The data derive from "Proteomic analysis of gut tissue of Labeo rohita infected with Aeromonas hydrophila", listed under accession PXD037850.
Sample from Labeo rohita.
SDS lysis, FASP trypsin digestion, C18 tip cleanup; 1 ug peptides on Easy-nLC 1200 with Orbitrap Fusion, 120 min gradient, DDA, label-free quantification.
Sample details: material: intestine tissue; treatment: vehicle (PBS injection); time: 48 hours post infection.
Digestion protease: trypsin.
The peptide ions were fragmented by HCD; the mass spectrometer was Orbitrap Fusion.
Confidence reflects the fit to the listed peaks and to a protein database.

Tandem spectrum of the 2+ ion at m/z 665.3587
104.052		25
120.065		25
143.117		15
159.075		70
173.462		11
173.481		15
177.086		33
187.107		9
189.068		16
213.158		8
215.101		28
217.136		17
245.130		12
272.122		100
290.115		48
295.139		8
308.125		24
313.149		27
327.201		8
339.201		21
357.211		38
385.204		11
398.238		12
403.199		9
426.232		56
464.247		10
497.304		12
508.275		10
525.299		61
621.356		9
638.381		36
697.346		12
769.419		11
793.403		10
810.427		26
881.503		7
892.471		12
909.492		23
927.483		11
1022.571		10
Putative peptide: VDGLPTNLVIMGT - 0.99
Modifications: none
Molecular formula: C58H100N14O19S
Precursor error: +1.4 ppm
Explained intensity: 87%
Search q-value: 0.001
Species: Labeo rohita
Fragment matches: [(272.122, "b3"), (159.075, "y2-H2O"), (525.299, "PTNLV internal"), (426.232, "LPTN internal"), (290.115, "y3-H2O"), (357.211, "a4"), (638.381, "PTNLVI internal"), (177.086, "y2"), (215.101, "b2"), (313.149, "PTN internal"), (810.427, "b8"), (104.052, "imm M"), (120.065, "y1"), (308.125, "y3"), (909.492, "b9"), (217.136, "IM-CO internal"), (189.068, "MG internal"), (245.130, "IM internal"), (892.471, "b9-NH3"), (697.346, "b7"), (385.204, "b4"), (927.483, "y9-H2O"), (793.403, "b8-NH3"), (1022.571, "b10"), (464.247, "b5-H2O"), (187.107, "a2"), (403.199, "y4-H2O"), (213.158, "LV internal"), (327.201, "NLV internal"), (295.139, "PTN-H2O internal"), (881.503, "a9")]